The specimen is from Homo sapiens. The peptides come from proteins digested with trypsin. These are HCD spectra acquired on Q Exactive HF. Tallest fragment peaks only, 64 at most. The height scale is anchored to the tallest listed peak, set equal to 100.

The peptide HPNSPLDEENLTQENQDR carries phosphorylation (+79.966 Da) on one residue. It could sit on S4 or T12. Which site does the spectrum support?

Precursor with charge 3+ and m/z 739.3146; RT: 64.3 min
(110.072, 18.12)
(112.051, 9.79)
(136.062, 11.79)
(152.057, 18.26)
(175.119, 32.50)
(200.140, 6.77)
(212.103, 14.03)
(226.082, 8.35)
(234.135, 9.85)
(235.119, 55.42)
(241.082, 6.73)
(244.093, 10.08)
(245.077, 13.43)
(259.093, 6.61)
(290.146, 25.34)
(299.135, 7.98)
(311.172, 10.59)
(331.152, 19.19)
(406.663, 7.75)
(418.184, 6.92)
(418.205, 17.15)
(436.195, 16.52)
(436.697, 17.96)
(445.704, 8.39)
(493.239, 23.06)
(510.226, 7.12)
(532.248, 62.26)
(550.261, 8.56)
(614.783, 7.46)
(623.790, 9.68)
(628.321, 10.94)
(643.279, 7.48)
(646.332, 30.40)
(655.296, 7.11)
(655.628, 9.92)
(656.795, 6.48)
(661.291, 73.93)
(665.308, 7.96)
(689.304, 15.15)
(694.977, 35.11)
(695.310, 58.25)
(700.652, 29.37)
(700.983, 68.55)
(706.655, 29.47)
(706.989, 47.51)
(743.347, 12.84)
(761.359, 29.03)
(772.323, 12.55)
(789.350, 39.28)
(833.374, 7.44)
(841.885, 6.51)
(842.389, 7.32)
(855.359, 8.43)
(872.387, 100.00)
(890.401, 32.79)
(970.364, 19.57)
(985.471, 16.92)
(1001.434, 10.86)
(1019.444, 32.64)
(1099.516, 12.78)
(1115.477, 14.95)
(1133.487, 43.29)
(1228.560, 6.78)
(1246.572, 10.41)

The fragment evidence, b6 at 646.332, b9 at 1019.444 and b10 at 1133.487, agrees with T12 but not with S4. The modification is located at T12, i.e. HPNSPLDEENLT[+79.9663]QENQDR.

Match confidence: near certain, 99%
Annotation: H immonium = 110.072, y1 = 175.119, PN internal = 212.103, EN-H2O internal = 226.082, b2 = 235.119, EE-H2O internal = 241.082, EN internal = 244.093, DE internal = 245.077, EE internal = 259.093, y2 = 290.146, PNS internal = 299.135, y5++ = 331.152, b4-H2O = 418.184, y3 = 418.205, b4 = 436.195, b8-H2O++ = 436.697, b8++ = 445.704, y8-H3PO4++ = 493.239, b9++ = 510.226, y4 = 532.248, y9-H3PO4++ = 550.261, b11-H2O++ = 614.783, b11++ = 623.790, b6-H2O = 628.321, y5-H2O = 643.279, b6 = 646.332, y5 = 661.291, b12-H3PO4++ = 665.308, precursor-H3PO4+++ = 706.655, precursor-H3PO4+++ isotope = 706.989, b7-H2O = 743.347, b7 = 761.359, y6-NH3 = 772.323, y6 = 789.350, y14-H3PO4++ = 841.885, y14-H3PO4++ isotope = 842.389, b8-H2O = 872.387, b8 = 890.401, y7 = 970.364, y8-H3PO4 = 985.471, b9-H2O = 1001.434, b9 = 1019.444, y9-H3PO4 = 1099.516, b10-H2O = 1115.477, b10 = 1133.487, b11-H2O = 1228.560, b11 = 1246.572